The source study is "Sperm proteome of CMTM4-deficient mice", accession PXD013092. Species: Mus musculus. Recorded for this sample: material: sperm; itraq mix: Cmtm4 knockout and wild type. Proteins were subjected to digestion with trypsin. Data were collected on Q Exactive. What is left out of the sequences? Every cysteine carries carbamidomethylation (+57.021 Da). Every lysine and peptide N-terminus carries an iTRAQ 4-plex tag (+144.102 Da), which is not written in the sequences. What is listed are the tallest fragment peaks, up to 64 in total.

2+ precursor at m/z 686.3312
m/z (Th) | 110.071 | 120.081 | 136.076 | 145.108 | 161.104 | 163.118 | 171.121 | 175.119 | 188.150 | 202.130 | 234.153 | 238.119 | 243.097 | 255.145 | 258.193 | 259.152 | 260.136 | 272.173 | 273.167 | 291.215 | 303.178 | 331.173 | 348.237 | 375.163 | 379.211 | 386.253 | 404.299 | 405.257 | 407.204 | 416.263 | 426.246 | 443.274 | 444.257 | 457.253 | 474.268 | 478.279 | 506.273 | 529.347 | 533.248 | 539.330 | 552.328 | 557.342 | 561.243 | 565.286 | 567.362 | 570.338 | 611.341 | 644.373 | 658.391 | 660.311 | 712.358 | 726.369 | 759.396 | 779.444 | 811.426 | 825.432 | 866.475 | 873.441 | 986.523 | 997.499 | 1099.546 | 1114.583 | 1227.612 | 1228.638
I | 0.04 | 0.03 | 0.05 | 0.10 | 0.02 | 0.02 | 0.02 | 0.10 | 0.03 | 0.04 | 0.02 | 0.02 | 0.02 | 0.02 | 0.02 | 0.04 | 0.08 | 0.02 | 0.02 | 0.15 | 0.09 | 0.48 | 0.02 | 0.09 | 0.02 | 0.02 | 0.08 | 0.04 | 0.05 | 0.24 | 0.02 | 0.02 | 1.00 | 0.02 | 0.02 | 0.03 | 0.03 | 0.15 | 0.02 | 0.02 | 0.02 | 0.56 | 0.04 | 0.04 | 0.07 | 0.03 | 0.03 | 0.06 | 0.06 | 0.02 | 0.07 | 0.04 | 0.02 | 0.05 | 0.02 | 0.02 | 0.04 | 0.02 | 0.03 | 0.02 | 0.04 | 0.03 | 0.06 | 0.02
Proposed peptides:
- DN[Deamidated]WVFCGGK (strong, 90%)
PTMs: deamidation on N2
Chemical formula: C56[13C]6H90N14[15N]2O17S
Calculated monoisotopic mass: 1370.6533 Da
Error: -3.9 ppm
Bond coverage: 8 of 8
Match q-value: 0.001
Source protein: Protein FAM3C (Fam3c, Q91VU0)
Location: 180-188
Protein's organism: Mus musculus
Neutral mass: 1370.648 Da
Fragment matches: 291.22 = y_1; 145.11 = cleaved tag; 375.16 = b_2; 260.14 = b_1; 712.36 = y_5; 565.29 = y_4; 561.24 = b_3; 405.26 = y_3; 120.08 = immonium F; 533.25 = a_3; 348.24 = y_2; 811.43 = y_6; 660.31 = b_4; 997.50 = y_7